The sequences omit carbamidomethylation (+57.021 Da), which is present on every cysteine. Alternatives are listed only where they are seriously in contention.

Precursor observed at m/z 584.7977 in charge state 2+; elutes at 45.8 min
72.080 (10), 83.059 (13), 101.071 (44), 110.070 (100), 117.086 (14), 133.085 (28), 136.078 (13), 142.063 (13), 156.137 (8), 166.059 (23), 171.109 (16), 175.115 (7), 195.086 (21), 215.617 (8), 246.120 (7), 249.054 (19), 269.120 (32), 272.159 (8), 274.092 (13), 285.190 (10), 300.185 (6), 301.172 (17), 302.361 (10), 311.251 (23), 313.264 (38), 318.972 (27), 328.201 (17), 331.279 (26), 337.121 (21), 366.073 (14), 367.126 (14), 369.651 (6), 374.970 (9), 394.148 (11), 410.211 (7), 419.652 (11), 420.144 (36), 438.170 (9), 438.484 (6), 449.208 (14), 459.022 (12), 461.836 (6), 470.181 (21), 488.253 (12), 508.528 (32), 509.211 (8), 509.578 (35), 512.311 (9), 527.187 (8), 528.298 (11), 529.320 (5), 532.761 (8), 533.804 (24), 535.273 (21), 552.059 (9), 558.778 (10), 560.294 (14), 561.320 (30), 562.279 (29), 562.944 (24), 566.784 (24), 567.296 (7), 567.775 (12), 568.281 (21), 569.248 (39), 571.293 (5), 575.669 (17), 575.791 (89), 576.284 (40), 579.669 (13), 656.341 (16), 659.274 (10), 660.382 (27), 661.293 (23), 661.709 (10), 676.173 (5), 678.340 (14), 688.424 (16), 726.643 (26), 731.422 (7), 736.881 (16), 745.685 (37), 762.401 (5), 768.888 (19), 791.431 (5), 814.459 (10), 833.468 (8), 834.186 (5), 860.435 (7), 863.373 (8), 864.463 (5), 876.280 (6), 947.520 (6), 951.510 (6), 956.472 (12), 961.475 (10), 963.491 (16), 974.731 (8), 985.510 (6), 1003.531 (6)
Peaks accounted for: y_4 = 561.32, y_5 = 660.38, y_6 = 731.42, y_9 = 1003.53, b_1 = 166.06, b_3 = 337.12, b_4 = 438.17, b_5 = 509.21, y_7-H2O = 814.46, y_9-H2O = 985.51, b_8-H2O = 863.37, a_2 = 195.09, parent-H2O++ = 575.79, parent-NH3++ = 576.28, int. TAV = 272.16, V immonium = 72.08, H immonium = 110.07
Assignment: (fo)-HGNTAVSWIR [weak]
Neutral mass: 1167.581 Da

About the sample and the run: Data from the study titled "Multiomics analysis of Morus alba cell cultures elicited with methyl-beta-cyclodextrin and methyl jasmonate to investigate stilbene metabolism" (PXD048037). The sample was taken from Morus alba. Digested with trypsin. MS2 spectra: CID, acquired on 6550 iFunnel Q-TOF LC/MS.